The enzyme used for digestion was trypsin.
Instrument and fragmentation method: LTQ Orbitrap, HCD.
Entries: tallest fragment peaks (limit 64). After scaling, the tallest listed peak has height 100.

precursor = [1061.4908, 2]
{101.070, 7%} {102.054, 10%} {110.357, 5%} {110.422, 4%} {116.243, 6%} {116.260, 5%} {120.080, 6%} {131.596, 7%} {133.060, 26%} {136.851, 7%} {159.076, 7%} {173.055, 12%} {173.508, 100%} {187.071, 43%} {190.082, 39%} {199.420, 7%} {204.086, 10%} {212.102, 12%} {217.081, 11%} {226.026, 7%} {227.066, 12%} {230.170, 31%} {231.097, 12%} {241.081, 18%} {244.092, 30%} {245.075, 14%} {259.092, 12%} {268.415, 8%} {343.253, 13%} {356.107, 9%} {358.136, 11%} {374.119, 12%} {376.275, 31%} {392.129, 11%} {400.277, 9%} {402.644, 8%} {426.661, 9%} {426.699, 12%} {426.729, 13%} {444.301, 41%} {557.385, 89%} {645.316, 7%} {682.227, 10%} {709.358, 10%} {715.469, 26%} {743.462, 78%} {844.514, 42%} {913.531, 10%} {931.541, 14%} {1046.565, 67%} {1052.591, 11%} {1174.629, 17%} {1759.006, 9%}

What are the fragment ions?
133.060: y_1
190.082: y_2
343.253: b_1
444.301: b_2
557.385: b_3
743.462: b_4
844.514: b_5
931.541: b_6
1046.565: b_7
1174.629: b_8
173.055: y_2-NH3
358.136: y_4-H2O
913.531: b_6-H2O
715.469: a_4
159.076: internal-GE-CO
187.071: internal-GE
217.081: internal-DE-CO
227.066: internal-DE-H2O
231.097: internal-EE-CO
241.081: internal-EE-H2O
244.092: internal-DQ
245.075: internal-DE
259.092: internal-EE
356.107: internal-DEE-H2O
374.119: internal-DEE
101.070: immonium Q
102.054: immonium E
230.170: cleaved tag

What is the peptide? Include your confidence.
{"[+229.1629]-LTLWTSDQQDEEAGEGN": "confident, 99%"}

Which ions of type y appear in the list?
y1 and y2.

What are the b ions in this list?
b1, b2, b3, b4, b5, b6, b7 and b8.

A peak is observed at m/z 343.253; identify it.
m/z: 343.253 | Ion: b_1 | Description: the first residue (L), charge 1+